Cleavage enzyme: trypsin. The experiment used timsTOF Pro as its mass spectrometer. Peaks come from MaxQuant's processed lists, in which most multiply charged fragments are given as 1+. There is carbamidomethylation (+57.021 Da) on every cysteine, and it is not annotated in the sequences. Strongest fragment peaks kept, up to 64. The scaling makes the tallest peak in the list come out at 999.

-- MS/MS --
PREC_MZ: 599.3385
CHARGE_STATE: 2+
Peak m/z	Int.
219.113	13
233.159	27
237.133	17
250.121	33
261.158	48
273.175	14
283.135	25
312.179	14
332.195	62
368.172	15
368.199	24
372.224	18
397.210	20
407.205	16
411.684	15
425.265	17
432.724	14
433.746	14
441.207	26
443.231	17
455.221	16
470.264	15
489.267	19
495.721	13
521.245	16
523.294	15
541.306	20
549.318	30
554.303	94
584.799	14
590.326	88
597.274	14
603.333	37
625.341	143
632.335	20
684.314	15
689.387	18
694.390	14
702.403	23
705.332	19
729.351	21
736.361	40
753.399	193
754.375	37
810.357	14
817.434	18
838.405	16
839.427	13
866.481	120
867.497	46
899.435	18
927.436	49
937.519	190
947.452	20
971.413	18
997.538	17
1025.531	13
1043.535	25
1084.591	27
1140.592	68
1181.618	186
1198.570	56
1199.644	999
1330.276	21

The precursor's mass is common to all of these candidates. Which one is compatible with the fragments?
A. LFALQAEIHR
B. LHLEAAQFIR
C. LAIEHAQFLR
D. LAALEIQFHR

Which one? A, LFALQAEIHR. b and y ions that find a matching peak: 11 for A, 1 for B, 1 for C and 2 for D.

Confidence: 99%
Peak annotations:
261.158	b2
312.179	y2
332.195	b3
368.199	y6-H2O²⁺
425.265	y3
433.746	y7²⁺
554.303	y4
590.326	precursor-H2O²⁺
625.341	y5
753.399	y6
866.481	y7
937.519	y8
1084.591	y9